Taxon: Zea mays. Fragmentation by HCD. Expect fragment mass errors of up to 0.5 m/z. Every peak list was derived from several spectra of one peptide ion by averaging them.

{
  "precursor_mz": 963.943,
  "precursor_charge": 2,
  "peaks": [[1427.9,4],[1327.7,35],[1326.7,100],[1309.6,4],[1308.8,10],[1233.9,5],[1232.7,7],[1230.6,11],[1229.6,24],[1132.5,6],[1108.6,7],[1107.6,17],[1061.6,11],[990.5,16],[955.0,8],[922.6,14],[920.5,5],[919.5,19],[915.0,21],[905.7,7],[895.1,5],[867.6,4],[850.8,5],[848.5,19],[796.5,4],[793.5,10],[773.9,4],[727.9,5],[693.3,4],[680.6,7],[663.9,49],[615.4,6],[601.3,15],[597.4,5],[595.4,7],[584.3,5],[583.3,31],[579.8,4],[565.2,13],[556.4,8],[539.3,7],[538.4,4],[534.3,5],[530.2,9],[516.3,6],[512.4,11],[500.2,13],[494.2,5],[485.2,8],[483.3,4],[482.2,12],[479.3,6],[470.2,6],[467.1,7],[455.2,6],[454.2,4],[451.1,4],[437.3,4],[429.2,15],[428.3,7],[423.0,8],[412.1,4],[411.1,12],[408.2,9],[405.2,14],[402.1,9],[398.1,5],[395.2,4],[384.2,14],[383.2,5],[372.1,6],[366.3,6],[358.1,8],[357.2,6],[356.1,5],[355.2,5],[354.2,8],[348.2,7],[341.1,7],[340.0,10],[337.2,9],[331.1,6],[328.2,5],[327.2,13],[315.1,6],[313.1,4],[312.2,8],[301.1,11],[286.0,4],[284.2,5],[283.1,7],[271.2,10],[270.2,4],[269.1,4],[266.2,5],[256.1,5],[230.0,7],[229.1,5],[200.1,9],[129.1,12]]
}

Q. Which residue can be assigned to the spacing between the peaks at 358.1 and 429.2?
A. The residue mass of alanine (A) is 71.0, which matches the gap of 71.1.

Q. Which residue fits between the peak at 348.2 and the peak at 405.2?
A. The gap equals 57.0 and corresponds to glycine (G), which has a residue mass of 57.0.

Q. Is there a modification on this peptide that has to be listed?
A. Nope.

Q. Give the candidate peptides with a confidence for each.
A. GGDAGAATPPAAAAGGAEEGKGGS
ID confidence: firm, 99%
Also possible: n/a

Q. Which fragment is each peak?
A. 348.2 = y4, 405.2 = y5, 534.3 = y6, 919.5 = y11, 990.5 = y12, 1132.5 = y14, 1229.6 = y15, 615.4 = y15++, 1326.7 = y16, 663.9 = y16++, 230.0 = b3, 301.1 = b4, 358.1 = b5, 429.2 = b6, 500.2 = b7, 601.3 = b8, 331.1 = y4-NH3, 516.3 = y6-H2O, 283.1 = b4-H2O, 340.0 = b5-H2O, 411.1 = b6-H2O, 482.2 = b7-H2O, 583.3 = b8-H2O, 848.5 = y10 or b11-H2O, 1061.6 = y13 or b14-H2O, 955.0 = p-H2O++, 920.5 = y11 13C, 1230.6 = y15 13C, 1327.7 = y16 13C

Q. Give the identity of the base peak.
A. Ion: y16. m/z: 1326.7. Corresponds to the last 16 residues (PPAAAAGGAEEGKGGS), charge 1+.

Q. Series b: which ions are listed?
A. b3, b4, b5, b6, b7 and b8.

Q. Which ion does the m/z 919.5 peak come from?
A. The ion y11 accounts for m/z 919.5: the last 11 residues (AGGAEEGKGGS), charge 1+.

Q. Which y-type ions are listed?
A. y4, y5, y6, y11, y12, y14, y15 and y16.